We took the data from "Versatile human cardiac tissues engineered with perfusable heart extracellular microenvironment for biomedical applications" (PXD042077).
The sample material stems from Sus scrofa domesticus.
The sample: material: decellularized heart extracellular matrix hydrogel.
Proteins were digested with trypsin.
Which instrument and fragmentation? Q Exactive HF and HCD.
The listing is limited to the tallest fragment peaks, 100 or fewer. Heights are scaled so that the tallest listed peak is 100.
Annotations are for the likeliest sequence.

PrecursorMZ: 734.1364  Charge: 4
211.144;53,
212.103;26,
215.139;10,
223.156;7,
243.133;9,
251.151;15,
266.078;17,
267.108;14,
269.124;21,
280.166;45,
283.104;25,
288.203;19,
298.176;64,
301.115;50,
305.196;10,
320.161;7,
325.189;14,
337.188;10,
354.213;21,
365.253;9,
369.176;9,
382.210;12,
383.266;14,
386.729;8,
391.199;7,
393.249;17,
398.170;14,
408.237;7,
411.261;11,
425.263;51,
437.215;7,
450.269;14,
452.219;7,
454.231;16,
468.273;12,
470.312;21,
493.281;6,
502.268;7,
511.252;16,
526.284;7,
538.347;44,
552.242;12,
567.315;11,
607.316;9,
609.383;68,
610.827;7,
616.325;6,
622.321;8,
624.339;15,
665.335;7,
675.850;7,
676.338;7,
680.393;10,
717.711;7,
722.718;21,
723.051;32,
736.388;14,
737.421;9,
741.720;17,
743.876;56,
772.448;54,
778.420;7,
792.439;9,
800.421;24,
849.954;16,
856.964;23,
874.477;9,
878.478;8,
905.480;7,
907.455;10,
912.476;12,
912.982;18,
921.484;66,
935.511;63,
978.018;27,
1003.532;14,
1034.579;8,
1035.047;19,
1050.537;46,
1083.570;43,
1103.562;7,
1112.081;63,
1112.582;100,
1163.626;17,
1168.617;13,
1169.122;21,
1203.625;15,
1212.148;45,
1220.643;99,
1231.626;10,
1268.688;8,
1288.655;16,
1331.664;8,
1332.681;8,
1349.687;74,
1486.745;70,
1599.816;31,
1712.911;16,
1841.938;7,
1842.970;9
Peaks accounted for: internal PL (211.144), internal PN (212.103), internal IE-CO (215.139), internal IH-CO (223.156), internal IE (243.133), internal IH (251.151), internal HE (267.108), internal GPN (269.124), internal PLS-H2O (280.166), b3-H2O (283.104), y2 (288.203), internal PLS (298.176), b3 (301.115), y5(2+) (305.196), internal PNI (325.189), internal LGPN (382.210), y6(2+) (386.729), b4 (398.170), y3-NH3 (408.237), internal PLSL (411.261), y3 (425.263), internal IHEG (437.215), internal PNIE (454.231), internal EIIH (493.281), b5 (511.252), y4 (538.347), internal PNIEI (567.315), y5 (609.383), y10(2+) (610.827), y18(3+) (722.718), y18(3+) isotope (723.051), y19(3+) (741.720), y12(2+) (743.876), y6 (772.448), y13(2+) (800.421), y14(2+) (856.964), y23(3+) (878.478), y15-H2O(2+) (912.476), y15-H2O(2+) isotope (912.982), y15(2+) (921.484), y7 (935.511), y16(2+) (978.018), y17(2+) (1035.047), y8 (1050.537), y18(2+) (1083.570), y19-NH3(2+) (1103.562), y19(2+) (1112.081), y19(2+) isotope (1112.582), y9 (1163.626), y20(2+) (1168.617), y20(2+) isotope (1169.122), y10-NH3 (1203.625), y21(2+) (1212.148), y10 (1220.643), y22(2+) (1268.688), y11-H2O (1331.664), y11 (1349.687), y12 (1486.745), y13 (1599.816), y14 (1712.911), y15 (1841.938)
Possible identities:
1) DGQPLSLGPNIEIIHEGLDYYALHIR (very high)
Mods: none
Error: +2.8 ppm
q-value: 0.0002
Measured neutral mass: 2932.516 Da